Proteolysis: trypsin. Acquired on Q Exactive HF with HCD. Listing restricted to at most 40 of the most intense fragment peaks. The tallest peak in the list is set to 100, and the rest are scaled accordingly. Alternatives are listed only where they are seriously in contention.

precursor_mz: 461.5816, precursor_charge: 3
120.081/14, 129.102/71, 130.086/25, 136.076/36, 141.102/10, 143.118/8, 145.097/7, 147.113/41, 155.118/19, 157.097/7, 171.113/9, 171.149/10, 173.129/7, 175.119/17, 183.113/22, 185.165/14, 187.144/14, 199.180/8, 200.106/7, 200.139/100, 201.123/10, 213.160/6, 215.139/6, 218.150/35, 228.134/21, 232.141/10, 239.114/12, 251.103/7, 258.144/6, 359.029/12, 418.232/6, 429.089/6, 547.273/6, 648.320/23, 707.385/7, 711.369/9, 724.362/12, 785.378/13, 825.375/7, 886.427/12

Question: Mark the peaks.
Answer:
147.113: y1+
218.150: y2+
418.232: y4+
547.273: y5+
648.320: y6+
785.378: y7+
886.427: y8+
228.134: b2+
129.102: y1-H2O+
130.086: y1-NH3+
201.123: y2-NH3+
200.139: a2+
143.118: int IG-CO
157.097: int GV
171.113: int IG
239.114: int TH
258.144: int GVT

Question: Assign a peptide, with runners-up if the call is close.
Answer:
1. NLIGVTHTEAEAK | 99%

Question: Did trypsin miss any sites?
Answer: None.

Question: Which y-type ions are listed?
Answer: y1, y2, y4, y5, y6, y7 and y8.